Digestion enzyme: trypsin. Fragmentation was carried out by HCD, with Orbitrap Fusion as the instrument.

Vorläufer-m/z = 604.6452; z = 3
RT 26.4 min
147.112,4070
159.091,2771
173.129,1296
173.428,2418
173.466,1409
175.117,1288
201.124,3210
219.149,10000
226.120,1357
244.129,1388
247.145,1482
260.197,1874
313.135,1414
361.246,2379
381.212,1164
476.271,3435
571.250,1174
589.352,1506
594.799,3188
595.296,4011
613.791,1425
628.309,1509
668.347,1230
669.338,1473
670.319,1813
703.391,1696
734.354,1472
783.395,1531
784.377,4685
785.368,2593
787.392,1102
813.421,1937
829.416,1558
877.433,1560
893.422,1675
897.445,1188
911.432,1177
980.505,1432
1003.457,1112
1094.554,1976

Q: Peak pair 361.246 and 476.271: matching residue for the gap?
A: The interval measures 115.025 and matches aspartate (D), residue mass 115.027.

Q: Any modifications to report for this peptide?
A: No, there is none to report.

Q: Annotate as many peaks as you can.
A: 147.112 y1, 260.197 y2, 361.246 y3, 476.271 y4, 589.352 y5, 703.391 y6, 980.505 y8, 1094.554 y9, 669.338 y11^2, 783.395 y13^2, 247.145 b2, 219.149 a2

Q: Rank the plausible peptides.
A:
  FVDIDKNNYNIDTIK - 0.99

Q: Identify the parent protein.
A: UDP-4-keto-6-deoxy-N-acetylglucosamine 4-aminotransferase (pseC, D5RFF7), residues 98 to 112.

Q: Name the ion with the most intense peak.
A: m/z 219.149 represents a2, namely the first 2 residues (FV), charge 1+, minus CO.

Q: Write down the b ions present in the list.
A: b2.